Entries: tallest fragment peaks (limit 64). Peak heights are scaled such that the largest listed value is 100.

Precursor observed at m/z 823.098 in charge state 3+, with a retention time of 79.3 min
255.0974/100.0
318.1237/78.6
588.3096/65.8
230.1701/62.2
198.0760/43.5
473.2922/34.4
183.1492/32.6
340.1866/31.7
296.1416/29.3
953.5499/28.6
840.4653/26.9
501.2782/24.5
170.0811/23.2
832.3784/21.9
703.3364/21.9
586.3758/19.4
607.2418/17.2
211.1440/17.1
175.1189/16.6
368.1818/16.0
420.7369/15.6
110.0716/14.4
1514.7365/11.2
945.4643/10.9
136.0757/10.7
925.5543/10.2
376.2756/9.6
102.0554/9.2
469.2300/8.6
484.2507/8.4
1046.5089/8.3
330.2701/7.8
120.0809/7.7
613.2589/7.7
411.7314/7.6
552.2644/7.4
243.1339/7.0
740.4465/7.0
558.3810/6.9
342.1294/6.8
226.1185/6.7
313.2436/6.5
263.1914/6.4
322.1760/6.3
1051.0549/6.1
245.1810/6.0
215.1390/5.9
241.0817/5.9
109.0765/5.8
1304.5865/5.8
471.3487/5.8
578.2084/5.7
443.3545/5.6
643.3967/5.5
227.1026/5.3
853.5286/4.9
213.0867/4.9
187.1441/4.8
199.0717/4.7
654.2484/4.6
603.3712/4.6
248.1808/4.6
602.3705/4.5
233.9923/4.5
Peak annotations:
* 102.0554 = immonium E
* 175.1189 = y1
* 230.1701 = intact tag
* 322.1760 = int(PIE-H2O)
* 340.1866 = int(PIE)
* 411.7314 = b5-H2O(2+)
* 420.7369 = b5(2+)
* 469.2300 = int(PIEE)
* 484.2507 = y4-NH3
* 501.2782 = y4
* 588.3096 = y5
* 703.3364 = y6
* 832.3784 = y7
* 840.4653 = b5
* 925.5543 = a6
* 945.4643 = y8
* 953.5499 = b6
* 1046.5089 = y9
* 1304.5865 = y11
* 1514.7365 = y13
Top hit: [+229.1629]-PGIDK[+100.0160]LPIEETLEDSPQTR
Est. probability: 90%
Modified residues: a TMT 6/10/11-plex tag on the N-terminus and succinylation on K5
Backbone bonds with an ion: 10 of 18
Precursor neutral mass: 2466.272 Da

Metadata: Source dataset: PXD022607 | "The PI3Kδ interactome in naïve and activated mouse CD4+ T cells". Source organism: Mus musculus. The sample: material: CD4+ T cell blasts; extract: streptavidin affinity purification; mixed: p110δ-AviTag vs control pull-down, unstimulated vs TCR-stimulated. The digesting enzyme was trypsin. Fragment spectra were generated by HCD and measured on Q Exactive Plus.